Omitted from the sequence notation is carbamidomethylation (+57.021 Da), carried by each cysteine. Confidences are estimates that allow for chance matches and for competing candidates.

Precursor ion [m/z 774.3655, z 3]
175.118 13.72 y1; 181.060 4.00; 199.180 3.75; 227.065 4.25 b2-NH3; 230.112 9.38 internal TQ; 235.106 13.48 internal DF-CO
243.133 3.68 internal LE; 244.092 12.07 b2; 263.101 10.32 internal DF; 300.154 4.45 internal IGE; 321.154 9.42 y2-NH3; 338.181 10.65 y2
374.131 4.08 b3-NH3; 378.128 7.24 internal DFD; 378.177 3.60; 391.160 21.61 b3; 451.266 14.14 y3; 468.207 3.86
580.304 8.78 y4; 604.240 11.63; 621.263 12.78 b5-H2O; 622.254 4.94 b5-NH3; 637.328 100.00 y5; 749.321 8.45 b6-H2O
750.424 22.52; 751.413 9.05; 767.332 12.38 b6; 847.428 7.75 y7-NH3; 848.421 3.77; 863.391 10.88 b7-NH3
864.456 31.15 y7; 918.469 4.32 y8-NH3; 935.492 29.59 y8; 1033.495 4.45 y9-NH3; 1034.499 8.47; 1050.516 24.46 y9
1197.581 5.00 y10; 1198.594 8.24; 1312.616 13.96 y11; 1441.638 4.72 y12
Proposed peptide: QDFFTQLEDFDANIGEIYR
Assignment confidence: firm, 99%
Other contenders: none in contention
Modifications: none
Calculated monoisotopic mass: 2320.0648 Da
Precursor mass error: +4.3 ppm
Explained intensity: 84%
Cleavages seen: 14 of 18
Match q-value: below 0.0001
Neutral mass: 2320.075 Da
Residues the ladder does not order: Q1-D2, F4-Q6, N13-I14

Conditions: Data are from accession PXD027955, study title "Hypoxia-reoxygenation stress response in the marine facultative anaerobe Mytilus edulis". Species sampled: Mytilus edulis. The sample: material: digestive gland mitochondria; extract: phosphoprotein enrichment; treatment: hypoxia-reoxygenation (10 min anoxia, 15 min reoxygenation). Digested with trypsin. Tandem mass spectra were obtained on Q Exactive.